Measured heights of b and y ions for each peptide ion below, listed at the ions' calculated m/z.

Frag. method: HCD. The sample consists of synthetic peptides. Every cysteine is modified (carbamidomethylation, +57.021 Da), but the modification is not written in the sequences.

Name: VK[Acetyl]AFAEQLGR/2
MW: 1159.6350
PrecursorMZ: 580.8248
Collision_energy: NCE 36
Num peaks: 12
175.119 5 y1
232.140 4 y2
270.181 30 b2
341.218 13 b3
345.224 3 y3
473.283 9 y4
531.291 1 y9++
602.326 10 y5
673.363 23 y6
820.431 43 y7
891.468 100 y8
1061.574 7 y9

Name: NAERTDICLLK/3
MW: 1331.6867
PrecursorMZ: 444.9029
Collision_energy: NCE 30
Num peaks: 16
147.113 52 y1
186.087 7 b2
187.144 42 y3++
260.197 38 y2
267.159 14 y4++
323.701 4 y5++
373.281 32 y3
509.789 26 y8++
533.312 100 y4
574.311 70 y9++
609.829 58 y10++
646.396 20 y5
687.306 5 b6
761.423 5 y6
800.390 2 b7
862.470 2 y7

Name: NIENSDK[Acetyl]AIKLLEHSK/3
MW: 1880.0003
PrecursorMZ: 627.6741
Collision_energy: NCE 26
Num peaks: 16
228.134 16 b2
234.145 2 y2
357.177 4 b3
371.204 2 y3
500.246 1 y4
604.872 4 y10++
613.330 2 y5
662.385 2 y11++
705.901 7 y12++
726.414 2 y6
762.923 26 y13++
827.444 100 y14++
854.509 2 y7
883.986 2 y15++
967.594 1 y8
1038.631 1 y9

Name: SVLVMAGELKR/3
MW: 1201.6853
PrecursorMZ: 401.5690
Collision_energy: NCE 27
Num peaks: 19
175.119 12 y1
187.108 47 b2
208.653 1 y3++
300.192 8 b3
301.685 6 y5++
303.214 3 y2
337.203 19 y6++
399.260 1 b4
402.723 87 y7++
416.298 8 y3
452.258 44 y8++
508.800 47 y9++
545.341 4 y4
558.334 1 y10++
602.362 44 y5
673.399 74 y6
787.402 2 b8
804.440 100 y7
903.508 6 y8

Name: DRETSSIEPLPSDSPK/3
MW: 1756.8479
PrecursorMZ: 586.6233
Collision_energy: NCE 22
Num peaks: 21
315.658 16 y6++
338.648 1 b6++
395.190 10 b7++
420.727 72 y8++
446.225 2 y4
459.712 27 b8++
485.248 7 y9++
502.226 1 b4
508.238 25 b9++
533.257 1 y5
541.790 1 y10++
564.780 8 b10++
589.258 4 b5
630.309 61 y6
676.290 29 b6
743.393 5 y7
789.374 42 b7
840.446 100 y8
918.416 55 b8
969.489 10 y9
1128.553 4 b10